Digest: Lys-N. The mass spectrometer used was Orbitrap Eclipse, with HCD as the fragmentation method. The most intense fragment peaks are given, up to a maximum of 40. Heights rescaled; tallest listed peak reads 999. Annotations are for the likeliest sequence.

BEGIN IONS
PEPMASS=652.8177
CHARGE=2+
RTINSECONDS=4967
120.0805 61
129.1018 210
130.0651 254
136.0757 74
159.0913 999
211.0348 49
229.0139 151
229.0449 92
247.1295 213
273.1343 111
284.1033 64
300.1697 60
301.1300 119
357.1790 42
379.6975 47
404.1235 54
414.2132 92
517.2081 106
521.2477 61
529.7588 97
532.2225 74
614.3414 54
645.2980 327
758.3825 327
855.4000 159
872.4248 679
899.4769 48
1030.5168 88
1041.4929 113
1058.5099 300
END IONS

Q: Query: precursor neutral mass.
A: 1303.621 Da, found by subtracting 1.00728 from the m/z and multiplying the difference by 2.

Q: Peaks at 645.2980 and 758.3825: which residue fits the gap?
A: The gap amounts to 113.0845; the matching residue is leucine or isoleucine (L/I) at residue mass 113.0841.

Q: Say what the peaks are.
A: 159.0913 imm(W), 247.1295 y2, 273.1343 int(NW-CO), 300.1697 int(WL), 301.1300 int(NW), 357.1790 int(NEI), 379.6975 b6^2+, 404.1235 int(C(+57.02)NE), 414.2132 int(INW), 517.2081 int(C(+57.02)NEI), 521.2477 b8-NH3^2+, 529.7588 b8^2+, 532.2225 b4, 645.2980 b5, 758.3825 b6, 855.4000 b7-NH3, 872.4248 b7, 1030.5168 a8, 1041.4929 b8-NH3, 1058.5099 b8

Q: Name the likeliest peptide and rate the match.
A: KC(+57.02)NEIINWLD, probability 0.90 / KC(+57.02)QEVINWLD, probability 0.10
Another sequence also explains some of the peaks.

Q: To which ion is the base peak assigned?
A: m/z 159.0913, ion imm(W), the immonium ion of tryptophan.

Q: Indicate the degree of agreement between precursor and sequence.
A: Expected m/z 652.8188; deviation -1.7 ppm.

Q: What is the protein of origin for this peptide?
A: Heat shock cognate 71 kDa protein (HSPA8, P11142), residues 573 to 582.